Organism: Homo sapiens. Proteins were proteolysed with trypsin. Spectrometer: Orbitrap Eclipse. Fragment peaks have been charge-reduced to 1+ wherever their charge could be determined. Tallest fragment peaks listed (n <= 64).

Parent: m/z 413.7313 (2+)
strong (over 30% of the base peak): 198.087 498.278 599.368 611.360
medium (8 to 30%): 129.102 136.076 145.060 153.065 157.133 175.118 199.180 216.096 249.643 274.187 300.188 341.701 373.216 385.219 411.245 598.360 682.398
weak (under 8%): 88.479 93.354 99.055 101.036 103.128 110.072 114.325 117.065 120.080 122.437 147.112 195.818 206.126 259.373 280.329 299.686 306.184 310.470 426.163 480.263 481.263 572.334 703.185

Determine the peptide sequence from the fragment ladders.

A neutral mass of 825.448 Da follows from the precursor at m/z 413.7313 with charge 2+.

y ladder from the C-terminus, baseline water + proton = 19.018:
y1 175.118: +156.100 = R
y2 274.187: +99.069 = V
y3 411.245: +137.058 = H
y4 498.278: +87.033 = S
y5 611.360: +113.082 = L/I
y6 682.398: +71.038 = A
Step from the last y ion to MH+: 144.06 = a gap, perhaps G + S

The b series goes from the N-terminus, and its starting value is a proton (1.007):
b2 145.060: +144.053 = a gap, perhaps G + S
b3 216.096: +71.036 = A

That gives (144.053 Da)ALSHVR; these steps do not settle the rest. L is written for L/I.

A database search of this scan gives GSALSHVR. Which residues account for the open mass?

144.053 Da is GS, whose residues add up to 144.053.
The peptide's calculated mass is 825.446 Da.

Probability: 0.99
Peak identities:
498.278,y4
611.360,y5
198.087,b3-18
682.398,y6
175.118,y1
411.245,y3
341.701,y6^2
145.060,b2
216.096,b3
274.187,y2
249.643,y4^2
385.219,y7^2
306.184,y5^2
117.065,a2
480.263,y4-18
110.072,imm H